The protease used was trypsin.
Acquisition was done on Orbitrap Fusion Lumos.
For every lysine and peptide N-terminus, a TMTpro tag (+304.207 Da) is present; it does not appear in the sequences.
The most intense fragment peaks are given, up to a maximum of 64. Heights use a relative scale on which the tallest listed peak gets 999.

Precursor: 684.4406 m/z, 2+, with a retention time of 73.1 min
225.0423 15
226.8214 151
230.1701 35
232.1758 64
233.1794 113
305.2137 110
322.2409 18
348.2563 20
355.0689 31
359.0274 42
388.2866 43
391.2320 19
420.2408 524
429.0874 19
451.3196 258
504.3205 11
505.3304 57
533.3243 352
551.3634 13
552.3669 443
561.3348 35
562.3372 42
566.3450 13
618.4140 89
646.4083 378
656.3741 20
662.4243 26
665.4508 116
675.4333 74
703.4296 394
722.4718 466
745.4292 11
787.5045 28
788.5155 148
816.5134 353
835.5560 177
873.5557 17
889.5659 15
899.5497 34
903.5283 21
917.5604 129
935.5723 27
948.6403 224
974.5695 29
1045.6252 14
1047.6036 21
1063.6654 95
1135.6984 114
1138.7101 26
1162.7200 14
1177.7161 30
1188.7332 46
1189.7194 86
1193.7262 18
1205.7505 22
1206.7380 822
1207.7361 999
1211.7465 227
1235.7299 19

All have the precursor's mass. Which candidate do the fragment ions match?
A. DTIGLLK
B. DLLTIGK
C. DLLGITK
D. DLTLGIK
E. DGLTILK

C, which is DLLGITK. A count of matched b and y ions gives 4 for A, 8 for B, 12 for C, 6 for D and 4 for E.

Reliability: 0.99
Peak identities: 451.3196 is y1 | 552.3669 is y2 | 665.4508 is y3 | 722.4718 is y4 | 835.5560 is y5 | 948.6403 is y6 | 420.2408 is b1 | 533.3243 is b2 | 646.4083 is b3 | 703.4296 is b4 | 816.5134 is b5 | 917.5604 is b6 | 899.5497 is b6-H2O | 505.3304 is a2 | 618.4140 is a3 | 788.5155 is a5 | 889.5659 is a6 | 675.4333 is prec-H2O++ | 305.2137 is intact tag